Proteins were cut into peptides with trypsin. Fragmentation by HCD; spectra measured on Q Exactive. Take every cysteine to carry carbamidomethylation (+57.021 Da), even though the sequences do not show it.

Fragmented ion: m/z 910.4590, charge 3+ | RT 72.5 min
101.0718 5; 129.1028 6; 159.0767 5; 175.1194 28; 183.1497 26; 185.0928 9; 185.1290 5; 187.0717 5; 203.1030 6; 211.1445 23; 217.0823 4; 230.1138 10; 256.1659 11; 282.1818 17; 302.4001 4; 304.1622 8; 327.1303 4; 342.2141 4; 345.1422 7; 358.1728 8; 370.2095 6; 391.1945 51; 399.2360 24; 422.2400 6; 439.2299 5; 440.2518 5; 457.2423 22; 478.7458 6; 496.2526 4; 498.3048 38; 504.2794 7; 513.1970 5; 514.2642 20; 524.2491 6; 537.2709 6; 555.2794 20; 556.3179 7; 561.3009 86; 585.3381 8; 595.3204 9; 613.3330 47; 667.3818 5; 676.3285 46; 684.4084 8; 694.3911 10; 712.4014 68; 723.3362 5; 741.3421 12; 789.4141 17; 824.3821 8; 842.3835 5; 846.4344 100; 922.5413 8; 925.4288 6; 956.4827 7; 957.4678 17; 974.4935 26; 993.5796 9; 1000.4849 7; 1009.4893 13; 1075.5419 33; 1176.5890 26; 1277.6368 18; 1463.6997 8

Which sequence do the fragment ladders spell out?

With m/z 910.4590 and charge 3+, the precursor has a neutral mass of 2728.355 Da.

Beginning at water plus a proton (19.018), read the y ions from the C-terminus:
y1 175.1194: +156.1016 = R
y2 304.1622: +129.0428 = E
y3 391.1945: +87.0323 = S
y4 504.2794: +113.0849 = L/I
y5 561.3009: +57.0215 = G
y6 676.3285: +115.0276 = D
y7 789.4141: +113.0856 = L/I
y8 846.4344: +57.0203 = G
y9 974.4935: +128.0591 = Q
y10 1075.5419: +101.0484 = T
y11 1176.5890: +101.0471 = T
y12 1277.6368: +101.0478 = T
y ion 1463.6997: +186.0629 = a gap that could be W, or A + D, or E + G
From: last y ion; to: whole peptide (MH+); difference: 1265.66 = a gap, left open

Reading from the N-terminal end, the b series starts at a proton (1.007):
b ion 457.2423: +456.2350 = a gap, left open
b ion 514.2642: +57.0219 = G
b ion 613.3330: +99.0688 = V
b ion 712.4014: +99.0684 = V
b ion 922.5413: +210.1399 = a gap that could be L/I + P
b ion 993.5796: +71.0383 = A

The complement of y 1463.6997 lies 273.09 from b 993.5796: a gap, left open

The steps fix {456.2350}GVV{210.1399}A{273.09}{186.0629}TTTQGLDGLSER, where a mass stands for residues that they leave open. L is written for L/I.

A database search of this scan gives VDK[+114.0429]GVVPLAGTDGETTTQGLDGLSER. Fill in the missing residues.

VDK[+114.0429] weighs 456.233, for the gap of 456.2350.
PL weighs 210.137, for the gap of 210.1399.
GTD weighs 273.096, for the gap of 273.09.
GE weighs 186.064, for the gap of 186.0629.
The peptide's calculated mass is 2728.352 Da.

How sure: 99%
Assigned peaks:
175.12: y1
304.16: y2
391.19: y3
504.28: y4
561.30: y5
676.33: y6
789.41: y7
846.43: y8
974.49: y9
1075.54: y10
1176.59: y11
1277.64: y12
1463.70: y14
1009.49: y20(2+)
457.24: b3
514.26: b4
613.33: b5
712.40: b6
922.54: b8
993.58: b9
956.48: y9-H2O
957.47: y9-NH3
478.75: y9-H2O(2+)
1000.48: y20-H2O(2+)
439.23: b3-H2O
496.25: b4-H2O
595.32: b5-H2O
694.39: b6-H2O
585.34: a5
684.41: a6
159.08: internal-GT
183.15: internal-PL-CO
185.09: internal-TT-H2O
185.13: internal-LA
187.07: internal-GE
203.10: internal-TT
211.14: internal-PL
217.08: internal-TD
230.11: internal-TQ
256.17: internal-GVV
282.18: internal-PLA
345.14: internal-AGTD
358.17: internal-DK[+114.0429]
399.24: internal-K[+114.0429]GV
440.25: internal-PLAGT
498.30: internal-K[+114.0429]GVV
555.28: internal-PLAGTD
101.07: immonium Q